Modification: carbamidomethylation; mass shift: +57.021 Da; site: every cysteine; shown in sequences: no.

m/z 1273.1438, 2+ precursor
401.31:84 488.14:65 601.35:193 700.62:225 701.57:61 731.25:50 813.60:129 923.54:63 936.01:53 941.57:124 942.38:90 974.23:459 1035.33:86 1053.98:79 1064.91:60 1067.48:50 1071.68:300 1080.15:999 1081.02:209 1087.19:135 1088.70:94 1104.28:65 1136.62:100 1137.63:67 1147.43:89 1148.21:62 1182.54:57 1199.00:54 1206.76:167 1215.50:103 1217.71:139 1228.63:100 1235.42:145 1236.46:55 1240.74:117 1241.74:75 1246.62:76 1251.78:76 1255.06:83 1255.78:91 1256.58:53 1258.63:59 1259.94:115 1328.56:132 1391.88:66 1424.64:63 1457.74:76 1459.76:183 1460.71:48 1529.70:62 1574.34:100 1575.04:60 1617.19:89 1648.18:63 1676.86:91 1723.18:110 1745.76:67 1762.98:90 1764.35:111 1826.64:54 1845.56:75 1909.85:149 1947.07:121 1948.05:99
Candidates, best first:
* DGTLPDPSSTDNQEFQIVLSIIR 99%
Monoisotopic mass: 2544.2708 Da
Precursor error: +0.9 ppm
Intensity explained: 55%
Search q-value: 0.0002
Precursor neutral mass: 2544.273 Da
Order not fixed by the main ion series: G2-T3, P5-D6, P7-S8, S9-D11, N12-Q13, L19-S20, I21-R23
Matched peaks: y3 = 401.31 | y5 = 601.35 | y6 = 700.62 | y7 = 813.60 | y8 = 941.57 | y9 = 1088.70 | y10 = 1217.71 | y12 = 1459.76 | y15 = 1762.98 | y17 = 1947.07 | y17 2+ = 974.23 | y19 2+ = 1080.15 | y20 2+ = 1136.62 | y22 2+ = 1215.50 | b13 = 1328.56 | b14 = 1457.74 | y8-H2O = 923.54 | y9-NH3 = 1071.68 | y22-H2O 2+ = 1206.76 | b12-H2O = 1182.54 | y6 isotope = 701.57 | y8 isotope = 942.38 | y12 isotope = 1460.71 | y17 isotope = 1948.05

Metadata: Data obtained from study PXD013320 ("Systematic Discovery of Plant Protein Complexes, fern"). The biological source of the sample is Ceratopteris richardii. Enzyme: trypsin. The mass spectrometer was Orbitrap Fusion. Expect fragment mass errors of up to 0.5 m/z.